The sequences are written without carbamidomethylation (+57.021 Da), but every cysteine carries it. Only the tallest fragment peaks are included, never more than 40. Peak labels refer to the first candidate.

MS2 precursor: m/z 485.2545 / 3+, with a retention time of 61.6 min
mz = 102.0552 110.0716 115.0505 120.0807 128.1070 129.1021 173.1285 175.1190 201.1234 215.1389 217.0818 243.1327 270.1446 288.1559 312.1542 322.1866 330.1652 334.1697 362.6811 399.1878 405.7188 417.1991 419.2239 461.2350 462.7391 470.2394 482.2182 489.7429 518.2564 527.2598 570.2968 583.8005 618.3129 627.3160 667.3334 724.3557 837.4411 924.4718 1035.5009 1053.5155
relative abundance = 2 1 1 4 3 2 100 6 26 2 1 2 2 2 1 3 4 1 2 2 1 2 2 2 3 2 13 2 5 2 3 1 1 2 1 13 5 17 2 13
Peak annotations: 175.1190: y1 | 322.1866: y2 | 482.2182: y3 | 724.3557: y4 | 362.6811: y4 2+ | 837.4411: y5 | 419.2239: y5 2+ | 924.4718: y6 | 462.7391: y6 2+ | 1053.5155: y7 | 527.2598: y7 2+ | 583.8005: y8 2+ | 627.3160: y9 2+ | 201.1234: b2 | 288.1559: b3 | 1035.5009: y7-H2O | 518.2564: y7-H2O 2+ | 618.3129: y9-H2O 2+ | 270.1446: b3-H2O | 173.1285: a2 | 215.1389: int. LE-CO | 217.0818: int. ES | 243.1327: int. LE | 312.1542: int. SLE-H2O | 330.1652: int. SLE | 417.1991: int. SLES | 102.0552: E immonium | 120.0807: F immonium
Best match: SLSLESLK[GG]CFR, 99%
Modifications: a diglycine remnant of ubiquitin on K8
Formula: C62H104N18O20S
Precursor mass error: +1.5 ppm
Explained intensity: 91%
Cleavages seen: 9 of 10
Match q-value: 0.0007
From protein: Pleckstrin homology domain-containing family M member 1 (Plekhm1, Q7TSI1)
Protein positions: 722-732
Species: Mus musculus
Termini: one end was not made by the enzyme
Order not fixed by the main ion series: S1-L2

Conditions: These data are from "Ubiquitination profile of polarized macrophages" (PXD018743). The biological material was derived from Mus musculus. Sample details: material: macrophages; treatment: vehicle (PBS); extract: K-ε-GG ubiquitin remnant peptide enrichment. Digested with trypsin. Acquisition: HCD on Q Exactive.